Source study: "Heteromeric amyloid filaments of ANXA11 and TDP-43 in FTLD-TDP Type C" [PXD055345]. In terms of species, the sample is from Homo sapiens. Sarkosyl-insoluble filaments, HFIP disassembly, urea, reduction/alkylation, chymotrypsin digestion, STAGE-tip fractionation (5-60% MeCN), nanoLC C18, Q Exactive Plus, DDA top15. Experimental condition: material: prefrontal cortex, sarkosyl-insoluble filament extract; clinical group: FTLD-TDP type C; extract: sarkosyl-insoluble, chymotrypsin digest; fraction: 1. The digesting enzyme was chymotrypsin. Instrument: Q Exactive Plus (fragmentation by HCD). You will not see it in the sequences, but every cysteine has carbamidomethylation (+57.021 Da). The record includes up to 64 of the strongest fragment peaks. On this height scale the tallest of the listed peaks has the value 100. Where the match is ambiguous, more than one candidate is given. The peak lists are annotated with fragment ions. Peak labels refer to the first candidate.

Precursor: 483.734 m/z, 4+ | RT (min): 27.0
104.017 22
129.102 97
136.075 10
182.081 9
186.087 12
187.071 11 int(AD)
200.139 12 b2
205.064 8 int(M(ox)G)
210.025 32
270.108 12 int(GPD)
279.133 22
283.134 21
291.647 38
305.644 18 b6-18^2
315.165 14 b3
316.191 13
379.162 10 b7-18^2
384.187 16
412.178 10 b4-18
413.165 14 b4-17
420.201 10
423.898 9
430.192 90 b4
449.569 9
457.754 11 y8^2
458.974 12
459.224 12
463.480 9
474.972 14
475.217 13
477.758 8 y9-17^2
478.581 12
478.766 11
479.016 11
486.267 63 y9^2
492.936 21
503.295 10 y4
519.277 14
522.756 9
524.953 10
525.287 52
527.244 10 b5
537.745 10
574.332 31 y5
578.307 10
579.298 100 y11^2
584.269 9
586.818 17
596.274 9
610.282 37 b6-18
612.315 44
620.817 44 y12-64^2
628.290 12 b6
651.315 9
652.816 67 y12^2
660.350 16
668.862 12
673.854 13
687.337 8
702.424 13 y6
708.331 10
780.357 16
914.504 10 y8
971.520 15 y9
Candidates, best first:
* KADDPTM(ox)GEGPDKARSQL (confident)
Molecular formula: C78H130N24O31S; Monoisotopic mass: 1930.9055 Da; Matched intensity: 47%; Protein match: Syntaxin-binding protein 1 (STXBP1, P61764); Location: 213-230; Neutral mass: 1930.907 Da